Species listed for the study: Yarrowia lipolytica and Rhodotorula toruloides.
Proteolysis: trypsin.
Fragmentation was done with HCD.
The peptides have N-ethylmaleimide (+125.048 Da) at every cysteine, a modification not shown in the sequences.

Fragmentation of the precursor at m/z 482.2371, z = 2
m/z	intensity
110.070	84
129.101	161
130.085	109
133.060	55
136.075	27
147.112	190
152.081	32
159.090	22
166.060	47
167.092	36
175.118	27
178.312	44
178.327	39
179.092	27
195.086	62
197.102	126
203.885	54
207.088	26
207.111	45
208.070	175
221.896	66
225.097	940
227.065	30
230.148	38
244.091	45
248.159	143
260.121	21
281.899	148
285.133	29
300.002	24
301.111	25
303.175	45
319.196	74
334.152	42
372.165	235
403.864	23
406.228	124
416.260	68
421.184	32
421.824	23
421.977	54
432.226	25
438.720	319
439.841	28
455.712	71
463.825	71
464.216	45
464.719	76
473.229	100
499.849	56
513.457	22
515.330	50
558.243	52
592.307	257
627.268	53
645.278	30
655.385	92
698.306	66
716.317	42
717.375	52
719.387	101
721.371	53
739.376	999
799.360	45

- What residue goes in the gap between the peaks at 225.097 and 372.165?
  gap=147.068; residue=phenylalanine (F); residue mass=147.068

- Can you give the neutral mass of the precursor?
  962.460 Da, from (m/z − 1.00728) × 2.

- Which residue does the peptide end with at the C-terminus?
  It is lysine (K).

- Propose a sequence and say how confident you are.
  SHFWSATK
Assignment confidence: very high, 99%
Alternative assignments: n/a

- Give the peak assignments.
  739.38 = y6; 225.10 = b2; 438.72 = y7 2+; 592.31 = y5; 372.17 = b3; 147.11 = y1; 129.10 = y1-H2O; 248.16 = y2; 197.10 = a2; 406.23 = y4; 130.09 = y1-NH3; 473.23 = parent-H2O 2+; 110.07 = Imm-H; 319.20 = y3; 698.31 = b6-H2O; 721.37 = y6-H2O; 627.27 = b5-H2O; 558.24 = b4; 334.15 = internal-FW; 716.32 = b6; 230.15 = y2-H2O; 421.18 = internal-FWS; 645.28 = b5; 285.13 = internal-HF; 207.09 = b2-H2O; 159.09 = Imm-W; 260.12 = internal-SAT